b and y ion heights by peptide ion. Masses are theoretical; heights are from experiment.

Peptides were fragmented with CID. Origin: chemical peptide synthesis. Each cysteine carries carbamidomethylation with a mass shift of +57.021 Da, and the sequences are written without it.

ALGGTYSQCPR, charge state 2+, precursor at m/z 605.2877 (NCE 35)
175.12 8 y1
185.13 59 b2
242.15 39 b3
272.17 278 y2
299.17 46 b4
400.22 156 b5
405.68 40 y6++
432.20 550 y3
456.21 45 y7++
484.72 65 y8++
513.23 807 y9++
560.26 395 y4
563.28 184 b6
569.77 163 y10++
647.29 928 y5
650.31 63 b7
778.37 161 b8
810.36 999 y6
911.40 236 y7
938.40 142 b9
968.43 150 y8
1025.45 724 y9
1035.46 11 b10
1138.53 1 y10

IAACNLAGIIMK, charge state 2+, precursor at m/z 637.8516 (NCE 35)
185.13 59 b2
256.17 91 b3
278.15 220 y2
373.24 29 y7++
391.24 683 y3
416.20 81 b4
430.26 12 y8++
504.32 112 y4
510.27 186 y9++
530.24 169 b5
545.79 999 y10++
561.34 571 y5
581.31 260 y11++
632.38 463 y6
643.32 11 b6
714.36 120 b7
745.46 201 y7
771.38 83 b8
859.51 544 y8
884.47 473 b9
997.55 202 b10
1019.54 411 y9
1090.57 733 y10
1128.59 149 b11
1161.61 112 y11

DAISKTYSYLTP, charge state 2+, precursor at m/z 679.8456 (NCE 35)
217.12 63 y2
300.16 24 b3
330.20 11 y3
387.19 12 b4
390.20 1 b7++
433.72 1 b8++
493.27 16 y4
515.25 50 b9++
515.28 50 b5
530.27 5 y9++
571.79 131 b10++
580.30 38 y5
586.81 29 y10++
616.33 30 b6
622.31 999 b11++
622.33 999 y11++
743.36 17 y6
779.39 83 b7
844.41 16 y7
866.43 30 b8
972.50 10 y8
1029.49 58 b9
1059.54 53 y9
1142.57 270 b10
1172.62 3 y10
1243.62 709 b11
1243.66 709 y11

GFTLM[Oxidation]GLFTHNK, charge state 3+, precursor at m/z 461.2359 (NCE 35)
147.11 1 y1
199.61 2 y3++
205.10 81 b2
250.13 9 y4++
261.16 18 y2
306.14 25 b3
323.67 20 y5++
380.21 1 y6++
398.21 9 y3
408.72 25 y7++
419.23 9 b4
482.24 67 y8++
499.26 24 y4
538.78 130 y9++
566.26 1 b5
589.31 999 y10++
618.30 13 b11++
623.29 24 b6
646.33 29 y5
662.84 1 y11++
736.37 2 b7
759.41 1 y6
816.44 1 y7
883.44 1 b8
963.47 1 y8

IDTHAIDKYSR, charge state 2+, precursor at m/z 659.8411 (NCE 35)
229.12 8 b2
262.15 11 y2
269.63 1 b5++
326.18 2 b6++
330.17 4 b3
334.67 1 y5++
391.21 2 y6++
425.21 63 y3
426.73 13 y7++
467.22 42 b4
495.26 169 y8++
529.27 6 b9++
538.26 165 b5
545.79 999 y9++
553.31 352 y4
603.30 90 y10++
651.35 274 b6
668.34 131 y5
766.37 196 b7
781.42 236 y6
852.46 333 y7
894.47 22 b8
989.52 38 y8
1057.53 4 b9
1090.56 15 y9
1144.56 17 b10
1205.59 2 y10

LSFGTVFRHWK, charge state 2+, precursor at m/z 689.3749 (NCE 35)
201.12 12 b2
333.19 305 y2
348.19 18 b3
387.21 22 y5++
405.21 5 b4
436.75 36 y6++
454.75 40 b8++
470.25 152 y3
487.27 44 y7++
506.26 82 b5
515.78 369 y8++
523.28 218 b9++
589.32 680 y9++
605.33 42 b6
616.32 736 b10++
626.35 211 y4
632.83 684 y10++
752.40 22 b7
773.42 365 y5
872.49 227 y6
908.50 244 b8
973.54 151 y7
1030.56 189 y8
1045.56 999 b9
1177.63 53 y9
1231.64 247 b10
1264.66 13 y10

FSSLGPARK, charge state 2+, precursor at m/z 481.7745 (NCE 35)
147.11 22 y1
235.11 86 b2
236.16 22 y4++
264.67 61 y5++
303.21 23 y2
321.21 48 y6++
322.14 77 b3
364.72 516 y7++
374.25 16 y3
408.24 365 y8++
408.72 365 b8++
435.22 27 b4
471.30 414 y4
492.25 20 b5
528.33 999 y5
589.30 3 b6
641.41 244 y6
660.34 4 b7
728.44 298 y7
815.47 95 y8
816.44 104 b8

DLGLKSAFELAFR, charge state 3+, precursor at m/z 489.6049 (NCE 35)
175.12 21 y1
197.12 5 y3++
229.12 148 b2
253.66 60 y4++
264.16 1 b5++
286.14 33 b3
318.18 32 y5++
322.19 155 y2
343.20 5 b7++
391.71 41 y6++
393.22 328 y3
399.22 52 b4
416.73 30 b8++
427.23 1 y7++
481.25 167 b9++
506.31 220 y4
527.32 23 b5
534.80 112 y9++
573.31 124 b11++
591.34 25 y10++
614.35 4 b6
619.85 999 y11++
635.35 73 y5
646.85 14 b12++
676.39 15 y12++
685.39 38 b7
782.42 5 y6
832.46 51 b8
853.46 1 y7
940.49 1 y8
961.50 89 b9
1074.58 2 b10
1145.62 1 b11

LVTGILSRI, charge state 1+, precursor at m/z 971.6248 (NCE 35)
288.20 2 y2
314.21 3 b3
371.23 13 b4
375.24 8 y3
484.31 40 b5
488.32 9 y4
597.40 27 b6
601.40 3 y5
658.42 17 y6
684.43 9 b7
759.47 12 y7
840.53 149 b8
858.54 999 y8

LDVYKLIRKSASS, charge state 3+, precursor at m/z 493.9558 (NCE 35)
193.08 9 y2
229.12 120 b2
240.13 1 y5++
264.12 2 y3
310.18 5 b5++
318.18 5 y6++
328.19 31 b3
351.15 4 y4
366.72 1 b6++
374.72 19 y7++
431.26 68 y8++
479.25 29 y5
501.31 4 b8++
565.36 16 b9++
576.84 437 y10++
608.87 32 b10++
619.34 16 b5
626.37 999 y11++
635.35 32 y6
644.39 71 b11++
683.89 719 y12++
687.91 131 b12++
732.43 12 b6
748.43 18 y7
845.51 3 b7
861.52 29 y8
989.61 6 y9
1001.61 2 b8
1129.71 1 b9
1152.67 1 y10

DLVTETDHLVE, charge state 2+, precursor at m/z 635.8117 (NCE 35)
229.12 95 b2
247.13 45 y2
328.19 117 b3
357.18 3 y6++
360.21 8 y3
429.23 41 b4
456.21 6 b8++
472.22 9 y8++
497.27 22 y4
512.75 235 b9++
521.76 76 y9++
558.28 35 b5
562.29 666 b10++
578.30 14 y10++
612.30 51 y5
659.32 22 b6
713.35 110 y6
774.35 14 b7
842.39 88 y7
911.41 45 b8
943.44 431 y8
1024.49 517 b9
1042.51 115 y9
1123.56 999 b10
1155.59 1 y10

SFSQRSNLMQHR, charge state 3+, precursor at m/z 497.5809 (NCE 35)
175.12 12 y1
220.62 2 y3++
235.11 58 b2
286.14 14 y4++
303.65 2 b5++
312.18 18 y2
322.14 9 b3
342.68 12 y5++
347.17 2 b6++
399.71 4 y6++
404.19 9 b7++
440.24 93 y3
443.22 15 y7++
450.20 4 b4
460.73 33 b8++
521.27 25 y8++
526.25 8 b9++
571.28 90 y4
585.30 51 y9++
590.28 7 b10++
606.30 11 b5
628.82 999 y10++
658.81 12 b11++
684.36 16 y5
693.33 8 b6
702.35 23 y11++
798.40 4 y6
807.37 17 b7
885.44 4 y7
920.46 18 b8
1041.54 1 y8
1051.50 2 b9
1179.56 1 b10

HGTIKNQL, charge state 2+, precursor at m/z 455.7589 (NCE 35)
132.10 20 y1
195.09 883 b2
260.16 138 y2
269.16 2 b5++
296.14 254 b3
308.19 87 y5++
326.18 198 b6++
374.20 414 y3
387.23 25 y7++
390.21 749 b7++
409.22 673 b4
502.30 249 y4
537.31 434 b5
615.38 400 y5
651.36 112 b6
716.43 644 y6
773.45 999 y7
779.42 36 b7

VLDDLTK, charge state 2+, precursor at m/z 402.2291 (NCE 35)
147.11 6 y1
213.16 255 b2
248.16 9 y2
296.15 1 y5++
328.19 14 b3
352.69 6 y6++
361.24 11 y3
443.21 8 b4
476.27 19 y4
556.30 5 b5
591.30 999 y5
657.35 7 b6
704.38 165 y6